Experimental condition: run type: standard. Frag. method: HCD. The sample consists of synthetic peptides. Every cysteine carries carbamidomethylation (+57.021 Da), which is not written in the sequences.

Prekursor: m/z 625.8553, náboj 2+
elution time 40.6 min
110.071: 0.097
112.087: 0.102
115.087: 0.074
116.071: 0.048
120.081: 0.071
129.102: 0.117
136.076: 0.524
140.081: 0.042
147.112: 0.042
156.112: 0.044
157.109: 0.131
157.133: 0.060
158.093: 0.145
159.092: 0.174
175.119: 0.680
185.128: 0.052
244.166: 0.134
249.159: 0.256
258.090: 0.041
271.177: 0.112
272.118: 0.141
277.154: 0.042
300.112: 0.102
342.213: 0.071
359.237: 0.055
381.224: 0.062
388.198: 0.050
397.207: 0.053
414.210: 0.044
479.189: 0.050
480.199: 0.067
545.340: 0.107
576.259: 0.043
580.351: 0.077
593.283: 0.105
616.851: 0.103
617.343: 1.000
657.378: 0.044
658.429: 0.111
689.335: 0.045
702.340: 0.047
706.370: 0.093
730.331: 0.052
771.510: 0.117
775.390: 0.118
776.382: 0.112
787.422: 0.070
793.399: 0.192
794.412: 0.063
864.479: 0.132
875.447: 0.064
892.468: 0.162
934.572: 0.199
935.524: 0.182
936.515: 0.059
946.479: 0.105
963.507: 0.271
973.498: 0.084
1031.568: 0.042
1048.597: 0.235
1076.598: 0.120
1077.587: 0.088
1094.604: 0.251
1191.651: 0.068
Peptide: RCYLLSVALR (prob. 99%)
Modified residues: only the fixed ones
Formula: C55H95N17O14S
Monoisotopic mass: 1249.6965 Da
Bonds covered: 9 of 9
Observed mass: 1249.696 Da
Order taken from the database: none
Fragment assignments: {"R-NH3 immonium": 112.087, "Y immonium": 136.076, "y1-H2O": 157.109, "AL-CO internal": 157.133, "y1-NH3": 158.093, "y1": 175.119, "AL internal": 185.128, "YL-CO internal": 249.159, "y2-NH3": 271.177, "YL internal": 277.154, "b2-NH3": 300.112, "y3-NH3": 342.213, "y3": 359.237, "b6-H2O++": 388.198, "b6++": 397.207, "b3": 480.199, "y5": 545.340, "b4-NH3": 576.259, "b4": 593.283, "prec-H2O++": 616.851, "prec-NH3++": 617.343, "y6": 658.429, "b5-NH3": 689.335, "b5": 706.370, "y7": 771.510, "b6-H2O": 775.390, "b6-NH3": 776.382, "b6": 793.399, "a7": 864.479, "b7-NH3": 875.447, "b7": 892.468, "y8": 934.572, "b8-NH3": 946.479, "b8": 963.507, "a9": 1048.597, "b9": 1076.598, "y9-NH3": 1077.587, "y9": 1094.604}